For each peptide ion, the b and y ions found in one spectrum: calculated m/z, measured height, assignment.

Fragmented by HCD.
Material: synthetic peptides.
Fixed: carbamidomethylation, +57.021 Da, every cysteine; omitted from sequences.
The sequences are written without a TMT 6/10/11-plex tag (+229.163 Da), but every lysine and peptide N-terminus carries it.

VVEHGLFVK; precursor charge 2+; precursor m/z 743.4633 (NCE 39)
> 329.239:999 = b1
> 376.276:949 = y1
> 557.350:899 = b3
> 792.518:729 = y5
> 428.307:579 = b2
> 694.409:420 = b4
> 622.413:410 = y3
> 929.577:350 = y6
> 751.430:340 = b5
> 475.344:320 = y2
> 1011.582:320 = b7
> 864.514:280 = b6
> 1058.620:180 = y7
> 1110.651:130 = b8
> 735.497:110 = y4
> 432.761:80 = b6^2+
> 376.219:70 = b5^2+

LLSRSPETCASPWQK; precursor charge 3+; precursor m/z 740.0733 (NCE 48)
> 376.276:999 = y1
> 343.254:949 = b1
> 456.338:539 = b2
> 504.334:500 = y2
> 543.370:260 = b3
> 690.414:230 = y3
> 350.239:180 = b4^2+
> 787.466:160 = y4
> 637.342:150 = b9^2+
> 506.803:120 = b7^2+
> 699.471:70 = b4
> 557.327:50 = b8^2+
> 393.755:40 = b5^2+
> 716.377:40 = b11^2+
> 672.861:30 = b10^2+
> 874.498:30 = y5
> 1273.677:20 = b9

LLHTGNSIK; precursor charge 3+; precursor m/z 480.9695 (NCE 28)
> 376.276:999 = y1
> 489.360:559 = y2
> 347.726:509 = b4^2+
> 433.258:490 = b6^2+
> 456.338:480 = b2
> 476.774:470 = b7^2+
> 297.202:460 = b3^2+
> 747.456:460 = y5
> 576.392:450 = y3
> 593.397:450 = b3
> 690.435:320 = y4
> 424.756:180 = y6^2+
> 376.237:130 = b5^2+
> 343.254:100 = b1
> 848.504:90 = y6
> 493.285:60 = y7^2+
> 533.316:60 = b8^2+

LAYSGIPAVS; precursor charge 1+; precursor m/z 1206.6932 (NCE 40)
> 414.291:999 = b2
> 343.254:959 = b1
> 721.408:609 = b5
> 664.387:599 = b4
> 577.355:519 = b3
> 834.492:60 = b6
> 205.118:30 = y2
> 373.208:20 = y4

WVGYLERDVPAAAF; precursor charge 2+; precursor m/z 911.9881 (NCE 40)
> 416.250:999 = b1
> 624.832:689 = b8^2+
> 735.403:539 = b4
> 515.318:430 = b2
> 572.339:330 = b3
> 848.487:320 = b5
> 476.250:220 = y5
> 1308.658:220 = y12
> 166.086:210 = y1
> 758.411:210 = b11^2+
> 846.447:210 = y8
> 977.529:140 = b6
> 1407.727:140 = y13
> 793.930:130 = b12^2+
> 722.893:120 = b10^2+
> 567.319:110 = b7^2+
> 1248.657:110 = b8
> 1088.573:100 = y10
> 237.123:80 = y2
> 674.367:70 = b9^2+
> 829.449:70 = b13^2+
> 975.489:70 = y9
> 575.319:60 = y6
> 1251.637:60 = y11

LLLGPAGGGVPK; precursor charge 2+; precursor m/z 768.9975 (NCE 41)
> 473.328:999 = y2
> 343.254:639 = b1
> 456.338:569 = b2
> 569.422:240 = b3
> 626.444:180 = b4
> 965.598:110 = b9
> 376.276:100 = y1
> 968.573:90 = y9
> 743.461:70 = y6
> 911.551:70 = y8
> 686.440:40 = y5
> 1064.667:40 = b10
> 572.397:30 = y3
> 629.418:30 = y4
> 794.534:30 = b6
> 851.555:30 = b7
> 908.577:30 = b8
> 1081.657:30 = y10
> 814.498:20 = y7
> 1194.741:10 = y11

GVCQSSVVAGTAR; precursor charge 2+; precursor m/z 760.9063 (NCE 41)
> 175.119:999 = y1
> 287.192:859 = b1
> 848.413:849 = b6
> 947.482:609 = b7
> 386.260:509 = b2
> 546.291:420 = b3
> 1135.552:350 = y11
> 674.349:330 = b4
> 847.463:310 = y9
> 475.262:250 = y5
> 404.225:240 = y4
> 760.431:230 = y8
> 1046.550:230 = b8
> 975.522:190 = y10
> 246.156:180 = y2
> 574.331:180 = y6
> 673.399:120 = y7
> 1117.587:120 = b9
> 1234.621:100 = y12
> 1174.609:80 = b10
> 347.204:70 = y3
> 1275.656:40 = b11

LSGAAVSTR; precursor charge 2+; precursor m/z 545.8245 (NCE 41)
> 629.382:999 = b5
> 175.119:789 = y1
> 558.345:599 = b4
> 748.395:500 = y8
> 728.450:280 = b6
> 343.254:210 = b1
> 661.363:160 = y7
> 487.308:130 = b3
> 815.482:130 = b7
> 276.167:90 = y2
> 363.199:80 = y3
> 430.286:80 = b2
> 533.304:60 = y5
> 604.341:50 = y6
> 462.267:40 = y4

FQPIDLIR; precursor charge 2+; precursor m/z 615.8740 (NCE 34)
> 401.287:999 = y3
> 175.119:599 = y1
> 505.297:466 = b2
> 830.461:466 = b5
> 377.239:266 = b1
> 726.451:200 = y6
> 943.545:133 = b6
> 854.509:67 = y7
> 1056.629:67 = b7